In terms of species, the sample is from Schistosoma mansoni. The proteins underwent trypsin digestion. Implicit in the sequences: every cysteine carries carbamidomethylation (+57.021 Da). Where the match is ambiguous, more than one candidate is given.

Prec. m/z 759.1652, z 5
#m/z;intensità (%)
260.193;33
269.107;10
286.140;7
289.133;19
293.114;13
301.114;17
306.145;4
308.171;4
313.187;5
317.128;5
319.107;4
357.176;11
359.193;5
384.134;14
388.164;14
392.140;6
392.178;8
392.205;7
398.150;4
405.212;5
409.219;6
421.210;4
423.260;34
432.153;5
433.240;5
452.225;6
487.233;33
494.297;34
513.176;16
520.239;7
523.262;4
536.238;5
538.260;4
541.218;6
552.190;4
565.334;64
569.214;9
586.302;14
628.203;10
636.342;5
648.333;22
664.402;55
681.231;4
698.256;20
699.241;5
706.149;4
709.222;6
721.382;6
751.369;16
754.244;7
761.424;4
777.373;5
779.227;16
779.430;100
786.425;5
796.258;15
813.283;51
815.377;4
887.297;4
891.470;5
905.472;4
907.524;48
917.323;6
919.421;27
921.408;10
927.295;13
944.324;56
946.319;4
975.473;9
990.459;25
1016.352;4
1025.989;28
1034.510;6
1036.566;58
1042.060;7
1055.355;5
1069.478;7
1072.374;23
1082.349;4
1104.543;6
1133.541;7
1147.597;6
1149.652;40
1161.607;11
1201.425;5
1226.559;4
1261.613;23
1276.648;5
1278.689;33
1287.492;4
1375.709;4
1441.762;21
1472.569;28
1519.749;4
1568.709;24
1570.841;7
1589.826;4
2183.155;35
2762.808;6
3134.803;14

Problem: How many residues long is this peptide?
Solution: Number of residues: 34.

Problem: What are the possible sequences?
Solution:
* NADMHEDMQETAVHTAAAALDKYEIEKDVAAYIK (99%)

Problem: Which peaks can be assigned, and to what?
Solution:
y7 779.430
y5 565.334
y9 1036.566
b8 944.324
y6 664.402
b7 813.283
y8 907.524
y10 1149.652
y20 2183.155
y4 494.297
y3 423.260
y11 1278.689
y2 260.193
b13 1472.569
b25^3 919.421
b9 1072.374
y12 1441.762
b6 698.256
b3 301.114
int(DMHE) 513.176
b7-NH3 796.258
int(DMH) 384.134
b8-NH3 927.295
int(YE) 293.114
int(DVAA) 357.176
int(MH) 269.107
b5 569.214
int(DVA) 286.140
int(TAVH) 409.219
a5 541.218
y12^2 721.382
b10 1201.425
int(VAAY) 405.212
b4 432.153
b9-NH3 1055.355
int(DKYE) 536.238
int(AAY) 306.145
b5-NH3 552.190
b6-NH3 681.231
int(MHE) 398.150
y7-H2O 761.424
int(KYE) 421.210
int(AVH) 308.171

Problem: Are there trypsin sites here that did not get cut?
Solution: 2 skipped, after K22 and K27.

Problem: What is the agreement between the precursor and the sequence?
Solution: Against the calculated m/z of 759.1636, the error is +2.0 ppm.

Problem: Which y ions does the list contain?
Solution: y2, y3, y4, y5, y6, y7, y8, y9, y10, y11, y12 and y20.